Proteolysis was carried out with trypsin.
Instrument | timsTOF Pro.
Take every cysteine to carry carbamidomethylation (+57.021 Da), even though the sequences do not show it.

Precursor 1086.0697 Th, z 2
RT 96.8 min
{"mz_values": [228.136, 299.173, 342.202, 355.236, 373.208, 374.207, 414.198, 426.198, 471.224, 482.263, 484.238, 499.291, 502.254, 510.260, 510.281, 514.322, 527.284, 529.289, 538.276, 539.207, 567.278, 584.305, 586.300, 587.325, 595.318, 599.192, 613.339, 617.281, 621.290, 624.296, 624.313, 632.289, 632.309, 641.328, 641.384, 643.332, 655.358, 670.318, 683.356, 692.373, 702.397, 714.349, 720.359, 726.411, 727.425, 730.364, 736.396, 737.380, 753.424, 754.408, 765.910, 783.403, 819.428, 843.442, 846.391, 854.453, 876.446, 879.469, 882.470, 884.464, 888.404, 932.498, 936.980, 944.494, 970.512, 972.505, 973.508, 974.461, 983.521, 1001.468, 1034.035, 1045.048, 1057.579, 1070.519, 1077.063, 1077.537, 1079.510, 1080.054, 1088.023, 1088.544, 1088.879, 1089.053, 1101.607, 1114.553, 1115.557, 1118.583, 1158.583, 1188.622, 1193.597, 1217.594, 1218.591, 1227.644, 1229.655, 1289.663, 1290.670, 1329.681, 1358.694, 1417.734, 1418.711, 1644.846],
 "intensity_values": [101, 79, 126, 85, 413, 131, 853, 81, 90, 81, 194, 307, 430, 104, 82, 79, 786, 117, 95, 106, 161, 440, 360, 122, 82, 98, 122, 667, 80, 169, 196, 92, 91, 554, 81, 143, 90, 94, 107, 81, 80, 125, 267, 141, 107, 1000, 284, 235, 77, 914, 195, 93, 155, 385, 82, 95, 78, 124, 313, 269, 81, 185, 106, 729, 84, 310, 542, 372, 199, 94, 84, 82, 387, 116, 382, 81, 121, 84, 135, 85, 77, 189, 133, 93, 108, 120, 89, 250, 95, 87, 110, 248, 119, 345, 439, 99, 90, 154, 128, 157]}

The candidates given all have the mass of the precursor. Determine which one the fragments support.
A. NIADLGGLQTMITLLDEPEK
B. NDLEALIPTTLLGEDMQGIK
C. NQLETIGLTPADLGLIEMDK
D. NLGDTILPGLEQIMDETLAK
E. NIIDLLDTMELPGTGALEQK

NIADLGGLQTMITLLDEPEK (A). How many b and y ions does each candidate match? 26 for A, 0 for B, 1 for C, 3 for D and 3 for E.

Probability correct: 0.99
Annotation: 228.136 is b2+; 299.173 is b3+; 342.202 is LLD internal; 373.208 is y3+; 414.198 is b4+; 484.238 is y4-H2O+; 499.291 is a5+; 502.254 is y4+; 510.260 is b5-NH3+; 527.284 is b5+; 567.278 is b6-NH3+; 584.305 is b6+; 586.300 is y10-NH3++; 617.281 is y5+; 624.296 is b7-NH3+; 641.328 is b7+; 726.411 is a8+; 730.364 is y6+; 736.396 is b8-H2O+; 737.380 is b8-NH3+; 754.408 is b8+; 765.910 is y13++; 843.442 is y7+; 879.469 is y16++; 882.470 is b9+; 936.980 is y17++; 944.494 is y8+; 972.505 is y18++; 983.521 is b10+; 1057.579 is y9+; 1077.063 is precursor-H2O++; 1077.537 is precursor-NH3++; 1114.553 is b11+; 1115.557 is b11+ iso1; 1188.622 is y10+; 1227.644 is b12+; 1289.663 is y11+; 1290.670 is y11+ iso1; 1417.734 is y12+; 1644.846 is y15+